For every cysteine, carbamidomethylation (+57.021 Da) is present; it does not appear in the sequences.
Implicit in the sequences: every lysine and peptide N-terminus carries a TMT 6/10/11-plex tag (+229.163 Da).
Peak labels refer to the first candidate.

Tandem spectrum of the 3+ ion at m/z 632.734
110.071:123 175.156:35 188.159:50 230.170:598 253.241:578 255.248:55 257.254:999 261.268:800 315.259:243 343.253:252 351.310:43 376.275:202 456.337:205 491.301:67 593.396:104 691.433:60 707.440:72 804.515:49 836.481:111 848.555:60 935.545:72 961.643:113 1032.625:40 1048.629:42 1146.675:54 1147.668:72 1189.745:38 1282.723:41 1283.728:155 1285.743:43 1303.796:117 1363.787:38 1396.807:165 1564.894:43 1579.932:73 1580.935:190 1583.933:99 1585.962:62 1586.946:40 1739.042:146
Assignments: {"376.275": "y1+ +K", "491.301": "y2+ +D", "848.555": "y3+ +K", "961.643": "y4+ +L", "1189.745": "y6+ +EV", "1303.796": "y7+ +N", "343.253": "b1+ +I", "456.337": "b2+ +L", "593.396": "b3+ +H", "707.440": "b4+ +N", "836.481": "b5+ +E", "935.545": "b6+ +V", "1048.629": "b7+ +L", "315.259": "a1+", "110.071": "Imm-H", "230.170": "tag ion"}
Likeliest peptide: ILHNEVLKDK - 99%
Modifications: only the fixed ones | Theoretical neutral mass: 1895.1813 Da | Bonds covered: 9 of 9 | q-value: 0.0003 | Observed mass: 1895.180 Da

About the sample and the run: The sample is from Mytilus galloprovincialis. Sample conditions: run type: fraction series; material: gills; mixed conditions: control, solvent control (acetone) and TDCPP 10 µg/L at 7 and 28 days; extract: high pH reversed-phase peptide fraction; fraction: fraction 6. Protein digestion was performed with trypsin. Mass spectrometer: LTQ Orbitrap Elite.